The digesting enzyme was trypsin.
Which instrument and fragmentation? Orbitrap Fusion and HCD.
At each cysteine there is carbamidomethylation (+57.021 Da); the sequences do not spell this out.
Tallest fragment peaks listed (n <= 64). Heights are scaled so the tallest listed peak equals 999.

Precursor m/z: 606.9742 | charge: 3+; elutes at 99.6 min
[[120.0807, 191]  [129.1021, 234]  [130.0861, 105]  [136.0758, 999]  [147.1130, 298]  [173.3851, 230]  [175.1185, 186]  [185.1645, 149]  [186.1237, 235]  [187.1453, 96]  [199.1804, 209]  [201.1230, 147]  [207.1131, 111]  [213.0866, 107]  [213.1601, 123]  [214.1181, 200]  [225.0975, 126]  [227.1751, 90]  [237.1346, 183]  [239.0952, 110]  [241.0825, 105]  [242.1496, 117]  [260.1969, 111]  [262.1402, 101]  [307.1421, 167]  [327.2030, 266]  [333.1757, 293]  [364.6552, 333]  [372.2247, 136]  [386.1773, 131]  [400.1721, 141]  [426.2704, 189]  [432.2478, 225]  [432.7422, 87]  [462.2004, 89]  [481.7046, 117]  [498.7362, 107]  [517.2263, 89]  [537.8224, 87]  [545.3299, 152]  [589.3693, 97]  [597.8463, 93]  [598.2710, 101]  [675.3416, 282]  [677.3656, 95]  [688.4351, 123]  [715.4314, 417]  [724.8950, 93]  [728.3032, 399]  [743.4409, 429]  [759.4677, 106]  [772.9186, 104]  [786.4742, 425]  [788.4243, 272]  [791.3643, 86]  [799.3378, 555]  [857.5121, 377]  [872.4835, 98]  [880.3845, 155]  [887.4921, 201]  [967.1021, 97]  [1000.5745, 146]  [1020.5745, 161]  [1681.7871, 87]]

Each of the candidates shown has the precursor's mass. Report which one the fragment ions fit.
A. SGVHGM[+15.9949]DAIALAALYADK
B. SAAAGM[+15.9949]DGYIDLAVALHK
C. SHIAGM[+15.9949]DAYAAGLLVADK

Final answer: C, SHIAGM[+15.9949]DAYAAGLLVADK. b and y ions with a match: 4 for A, 1 for B and 17 for C.

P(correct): 0.99
Peak labels:
y(1) +K: 147.1130
y(2) +D: 262.1402
y(3) +A: 333.1757
y(4) +V: 432.2478
y(5) +L: 545.3299
y(7) +GL: 715.4314
y(8) +A: 786.4742
y(9) +A: 857.5121
y(10) +Y: 1020.5745
b(2) +SH: 225.0975
b(6)++: 307.1421
b(7) +D: 728.3032
b(7)++: 364.6552
b(8) +A: 799.3378
b(8)++: 400.1721
b(9)++ +Y: 481.7046
b(10)++ +A: 517.2263
y(1)-H2O: 129.1021
y(1)-NH3: 130.0861
internal-LV-CO: 185.1645
internal-LL-CO: 199.1804
internal-LV: 213.1601
internal-LL: 227.1751
internal-IAG: 242.1496
immonium Y: 136.0758